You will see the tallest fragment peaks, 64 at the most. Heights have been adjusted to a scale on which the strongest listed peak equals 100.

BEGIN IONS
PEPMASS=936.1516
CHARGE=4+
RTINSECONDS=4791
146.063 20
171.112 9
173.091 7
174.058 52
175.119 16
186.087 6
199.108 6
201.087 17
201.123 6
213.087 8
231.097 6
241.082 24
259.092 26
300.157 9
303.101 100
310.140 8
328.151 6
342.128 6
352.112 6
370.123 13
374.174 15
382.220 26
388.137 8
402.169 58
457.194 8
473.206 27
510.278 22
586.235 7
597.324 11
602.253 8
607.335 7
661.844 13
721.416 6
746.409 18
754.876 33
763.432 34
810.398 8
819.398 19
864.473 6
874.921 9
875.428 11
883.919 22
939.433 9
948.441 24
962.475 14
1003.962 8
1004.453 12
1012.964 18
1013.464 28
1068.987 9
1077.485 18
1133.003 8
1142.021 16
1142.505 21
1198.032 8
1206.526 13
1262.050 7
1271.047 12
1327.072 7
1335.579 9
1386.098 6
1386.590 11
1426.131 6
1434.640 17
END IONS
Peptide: [Acetyl]-MEVAEANSPTEEEEEEEEEGEETISEPRPHTR
Estimated confidence: 0.99
Elemental formula: C151H233N41O68S; Precursor error: +0.5 ppm; Share of listed intensity explained: 89%; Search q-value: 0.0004; Source protein: BRISC and BRCA1-A complex member 1 (Babam1, Q3UI43); Location: 1-32; Order taken from the database: A6-P9, G20-E21, T23-E26, P27-R28, P29-T31
Fragment annotation:
175.119,y1 +R
510.278,y4 +PHT
763.432,y6 +PR
382.220,y6++
597.324,y10++
661.844,y11++ +E
754.876,y13++ +GE
819.398,y14++ +E
883.919,y15++ +E
948.441,y16++ +E
1012.964,y17++ +E
1077.485,y18++ +E
1206.526,y20++ +EE
1271.047,y21++ +E
1335.579,y22++ +E
1386.098,y23++ +T
174.058,b1 +[Acetyl]-M
303.101,b2 +E
402.169,b3 +V
473.206,b4 +A
602.253,b5 +E
746.409,y6-NH3
962.475,y8-NH3
810.398,y14-H2O++
874.921,y15-H2O++
939.433,y16-H2O++
1003.962,y17-H2O++
1004.453,y17-NH3++
1133.003,y19-H2O++
1262.050,y21-H2O++
146.063,a1
374.174,a3
171.112,int(VA)
173.091,int(AE-CO)
186.087,int(AN)
199.108,int(PT)
201.087,int(AE)
201.123,int(IS)
213.087,int(TE-H2O)
231.097,int(TE)
241.082,int(EE-H2O)
259.092,int(EE)
300.157,int(EVA)
310.140,int(PTE-H2O)
328.151,int(PTE)
370.123,int(EEE-H2O)
388.137,int(EEE)
457.194,int(PTEE)
586.235,int(PTEEE)
875.428,y15-H2O++ 13C
1013.464,y17++ 13C
1386.590,y23++ 13C

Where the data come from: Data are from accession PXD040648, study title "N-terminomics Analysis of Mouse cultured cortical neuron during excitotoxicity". The sample originates from Mus musculus. Sample details: strain: C57BL/6; material: primary cortical neurons (embryonic, 7 days in vitro); medium: neurobasal medium with B27; extract: N-terminal peptide enrichment (TAILS); fraction: fraction 1. The protein sample was treated with trypsin for digestion. Mass spectrometer: LTQ Orbitrap. Fragmentation method: HCD.